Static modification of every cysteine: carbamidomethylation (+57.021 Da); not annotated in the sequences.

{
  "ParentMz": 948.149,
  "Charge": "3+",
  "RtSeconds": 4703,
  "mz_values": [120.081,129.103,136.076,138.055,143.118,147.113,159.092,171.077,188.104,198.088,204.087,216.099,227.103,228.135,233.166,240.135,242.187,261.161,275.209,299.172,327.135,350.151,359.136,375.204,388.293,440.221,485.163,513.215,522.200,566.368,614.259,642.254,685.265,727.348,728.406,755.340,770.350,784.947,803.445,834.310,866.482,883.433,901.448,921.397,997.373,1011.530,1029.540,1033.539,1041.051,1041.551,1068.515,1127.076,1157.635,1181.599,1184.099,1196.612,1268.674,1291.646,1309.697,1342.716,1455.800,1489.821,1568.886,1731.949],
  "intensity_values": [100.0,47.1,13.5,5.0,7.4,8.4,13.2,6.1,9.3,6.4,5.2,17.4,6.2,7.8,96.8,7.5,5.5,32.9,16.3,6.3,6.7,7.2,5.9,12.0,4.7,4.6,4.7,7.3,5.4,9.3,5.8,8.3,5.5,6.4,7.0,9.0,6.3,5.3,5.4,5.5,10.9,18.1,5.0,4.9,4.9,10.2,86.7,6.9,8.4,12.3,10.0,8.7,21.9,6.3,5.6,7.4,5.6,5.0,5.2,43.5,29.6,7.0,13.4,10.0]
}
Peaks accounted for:
- imm. F, 120.081
- a2, 233.166
- y10, 1029.540
- y1-H2O, 129.103
- y13, 1342.716
- b2, 261.161
- y14, 1455.800
- y11, 1157.635
- int. NT, 216.099
- y2, 275.209
- imm. Y, 136.076
- y15, 1568.886
- imm. W, 159.092
- y18²⁺ iso1, 1041.551
- b3, 375.204
- y16²⁺, 866.482
- y10-H2O, 1011.530
- y16, 1731.949
- int. NT-CO, 188.104
- y20²⁺, 1127.076
- y18²⁺, 1041.051
- y1, 147.113
- int. LN, 228.135
- int. WYY, 513.215
- int. WY, 350.151
- y14²⁺, 728.406
- int. YY, 327.135
- int. NT-H2O, 198.088
- int. LGQ, 299.172
- int. PE, 227.103
- int. GDW, 359.136
- y21²⁺, 1184.099
- y12-NH3, 1268.674
- int. LK, 242.187
- y8, 803.445
- int. GDWY, 522.200
- y15²⁺, 784.947
- y23²⁺, 1291.646
- y3, 388.293
- int. YYI, 440.221
What it could be:
1. FLNTNGDWYYILGQKPED(-18.01)GGGFLKK (0.80)
Neutral mass: 2841.425 Da

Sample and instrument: The peptides come from proteins digested with trypsin. Instrument: Orbitrap Fusion Lumos; fragmentation: HCD.